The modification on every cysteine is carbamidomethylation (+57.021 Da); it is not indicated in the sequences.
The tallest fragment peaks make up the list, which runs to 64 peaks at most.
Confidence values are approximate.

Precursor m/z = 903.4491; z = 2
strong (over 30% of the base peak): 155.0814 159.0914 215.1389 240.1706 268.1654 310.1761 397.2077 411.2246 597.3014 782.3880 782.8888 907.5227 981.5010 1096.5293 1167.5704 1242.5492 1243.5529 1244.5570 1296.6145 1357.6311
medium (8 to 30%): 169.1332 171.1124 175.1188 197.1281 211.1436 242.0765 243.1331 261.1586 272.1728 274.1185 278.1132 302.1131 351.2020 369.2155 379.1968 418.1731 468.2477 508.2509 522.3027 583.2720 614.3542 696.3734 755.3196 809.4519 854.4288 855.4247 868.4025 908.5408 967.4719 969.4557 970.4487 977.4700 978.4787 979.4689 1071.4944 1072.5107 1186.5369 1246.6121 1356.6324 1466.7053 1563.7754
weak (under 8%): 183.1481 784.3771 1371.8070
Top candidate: ELPGLEADGDLVWTYK
Assignment confidence: high
Modifications: none; Chemical formula: C83H124N18O27; Monoisotopic mass: 1804.8883 Da; Backbone bonds with an ion: 12 of 15; Observed mass: 1804.884 Da; Order not fixed by the main ion series: E1-L2, G9-D10, Y15-K16
What each peak is: 159.0914 immonium W | 215.1389 a2 | 243.1331 b2 | 268.1654 internal LPG | 310.1761 y2 | 369.2155 a4 | 379.1968 b4-H2O | 397.2077 b4 | 411.2246 y3 | 468.2477 internal PGLEA | 583.2720 internal PGLEAD | 597.3014 y4 | 696.3734 y5 | 782.3880 y14(2+) | 782.8888 y14(2+) M+1 | 809.4519 y6 | 981.5010 y8 | 1096.5293 y9 | 1167.5704 y10 | 1296.6145 y11 | 1466.7053 y13 | 1563.7754 y14

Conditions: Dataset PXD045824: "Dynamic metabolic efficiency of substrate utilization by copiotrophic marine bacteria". Organisms in this study: Alteromonas macleodii and Ruegeria pomeroyi DSS-3. The sample: strain: DSS-3; material: cells; medium: acetate. Proteins were proteolysed with trypsin. Data were collected on Orbitrap Fusion.